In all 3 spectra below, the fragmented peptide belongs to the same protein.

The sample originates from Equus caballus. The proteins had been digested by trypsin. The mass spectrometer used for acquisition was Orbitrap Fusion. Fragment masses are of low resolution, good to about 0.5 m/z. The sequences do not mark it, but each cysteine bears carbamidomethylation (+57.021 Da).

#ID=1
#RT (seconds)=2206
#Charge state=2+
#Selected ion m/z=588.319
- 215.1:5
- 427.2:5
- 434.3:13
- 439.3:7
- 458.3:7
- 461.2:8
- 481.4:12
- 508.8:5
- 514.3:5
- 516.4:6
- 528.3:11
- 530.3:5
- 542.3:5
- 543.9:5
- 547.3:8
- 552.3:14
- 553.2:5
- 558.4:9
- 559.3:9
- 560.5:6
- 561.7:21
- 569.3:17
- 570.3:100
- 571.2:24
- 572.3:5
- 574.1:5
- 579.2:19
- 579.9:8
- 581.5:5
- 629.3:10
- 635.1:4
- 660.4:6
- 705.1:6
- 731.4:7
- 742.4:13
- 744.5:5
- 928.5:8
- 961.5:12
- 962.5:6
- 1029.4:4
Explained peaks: 215.1 b2, 427.2 b4-H2O, 434.3 y3, 481.4 y8(2+), 530.3 y4-NH3, 547.3 y4, 579.2 prec-H2O(2+), 629.3 b6, 660.4 y5, 731.4 y6, 742.4 b7, 928.5 b8, 961.5 y8, 962.5 y8 iso1, 1029.4 b9
Rank 1: DVTEAILWTK
Estimated confidence: 99%
Other possibilities: -

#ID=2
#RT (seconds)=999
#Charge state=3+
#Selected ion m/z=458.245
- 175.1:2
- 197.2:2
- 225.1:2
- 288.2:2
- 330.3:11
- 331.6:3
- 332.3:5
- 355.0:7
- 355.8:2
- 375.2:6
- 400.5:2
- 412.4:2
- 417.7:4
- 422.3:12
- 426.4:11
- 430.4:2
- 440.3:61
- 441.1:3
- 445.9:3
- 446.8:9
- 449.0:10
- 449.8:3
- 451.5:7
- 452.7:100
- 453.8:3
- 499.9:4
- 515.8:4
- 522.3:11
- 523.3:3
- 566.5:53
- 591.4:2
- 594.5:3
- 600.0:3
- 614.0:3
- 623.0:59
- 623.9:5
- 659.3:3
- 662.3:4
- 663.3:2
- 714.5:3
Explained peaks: 175.1 y1, 330.3 y5(2+), 375.2 y3, 426.4 b7(2+), 451.5 y7(2+), 499.9 b8(2+), 515.8 y8(2+), 522.3 y4, 523.3 y4 iso1, 566.5 y9(2+), 600.0 b10(2+), 623.0 y10(2+), 659.3 y5, 714.5 b6
Rank 1: KITELEHFAER
Estimated confidence: 99%
Other possibilities: -

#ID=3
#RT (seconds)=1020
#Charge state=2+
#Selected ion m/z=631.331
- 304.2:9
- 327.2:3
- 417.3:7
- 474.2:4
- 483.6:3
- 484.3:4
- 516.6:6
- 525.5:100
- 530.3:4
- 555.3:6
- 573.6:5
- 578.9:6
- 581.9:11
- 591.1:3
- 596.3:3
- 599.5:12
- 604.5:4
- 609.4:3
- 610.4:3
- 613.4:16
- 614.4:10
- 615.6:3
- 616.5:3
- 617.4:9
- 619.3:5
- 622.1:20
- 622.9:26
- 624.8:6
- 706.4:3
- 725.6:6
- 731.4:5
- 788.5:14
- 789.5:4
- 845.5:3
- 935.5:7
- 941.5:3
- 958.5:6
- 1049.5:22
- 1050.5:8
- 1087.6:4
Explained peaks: 304.2 y2, 327.2 b3, 417.3 y3, 474.2 b4, 525.5 y9(2+), 530.3 y4, 581.9 y10(2+), 617.4 y5, 622.1 prec-H2O(2+), 731.4 y6, 788.5 y7, 789.5 y7 iso1, 845.5 b8, 935.5 y8, 941.5 b9-NH3, 958.5 b9, 1049.5 y9, 1050.5 y9 iso1, 1087.6 b10
Rank 1: VINM[Oxidation]GNSLIER
Estimated confidence: 99%
Other possibilities: -

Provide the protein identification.
Spectrin alpha, erythrocytic 1 (SPTA1, F6ZK25).